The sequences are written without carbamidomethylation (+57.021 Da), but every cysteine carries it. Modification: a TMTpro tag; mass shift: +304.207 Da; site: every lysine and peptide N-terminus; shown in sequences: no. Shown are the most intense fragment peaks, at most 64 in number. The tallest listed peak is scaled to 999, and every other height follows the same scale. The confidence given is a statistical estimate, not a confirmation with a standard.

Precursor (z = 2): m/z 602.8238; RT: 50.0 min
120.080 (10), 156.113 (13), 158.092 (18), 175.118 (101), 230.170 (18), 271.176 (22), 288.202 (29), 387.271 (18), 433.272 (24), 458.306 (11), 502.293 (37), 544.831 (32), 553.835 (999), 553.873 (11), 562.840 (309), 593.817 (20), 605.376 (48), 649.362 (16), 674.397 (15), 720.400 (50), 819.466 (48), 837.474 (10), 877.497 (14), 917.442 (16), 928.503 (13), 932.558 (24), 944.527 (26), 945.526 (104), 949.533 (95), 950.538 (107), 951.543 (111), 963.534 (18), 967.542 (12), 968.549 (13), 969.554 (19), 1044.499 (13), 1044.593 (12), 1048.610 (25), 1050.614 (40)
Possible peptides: {"QS[Phospho]FAVLR": "99%"}
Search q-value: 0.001
Taxon: Homo sapiens
Observed mass: 1203.633 Da
Order taken from the database: none
Peak identities:
120.080 10 imm. F
156.113 13 n/a
158.092 18 y1-NH3
175.118 101 y1
230.170 18 n/a
271.176 22 y2-NH3
288.202 29 y2
387.271 18 y3
433.272 24 b1
458.306 11 y4
502.293 37 b2-H3PO4
544.831 32 n/a
553.835 999 parent-H3PO4++
553.873 11 n/a
562.840 309 n/a
593.817 20 parent-H2O++
605.376 48 y5
649.362 16 b3-H3PO4
674.397 15 y6-H3PO4
720.400 50 b4-H3PO4
819.466 48 b5-H3PO4
837.474 10 n/a
877.497 14 n/a
917.442 16 b5
928.503 13 n/a
932.558 24 b6-H3PO4
944.527 26 n/a
945.526 104 n/a
949.533 95 n/a
950.538 107 n/a
951.543 111 n/a
963.534 18 n/a
967.542 12 n/a
968.549 13 n/a
969.554 19 n/a
1044.499 13 n/a
1044.593 12 n/a
1048.610 25 n/a
1050.614 40 n/a

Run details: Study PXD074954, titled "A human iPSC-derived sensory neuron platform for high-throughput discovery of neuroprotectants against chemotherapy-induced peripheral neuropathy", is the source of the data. The biological material was derived from Homo sapiens. Sample conditions: run type: fraction series; extract: Fe-NTA phosphopeptide enrichment; fraction: 24. Digested with trypsin. MS instrument: Orbitrap Ascend | fragmentation: HCD.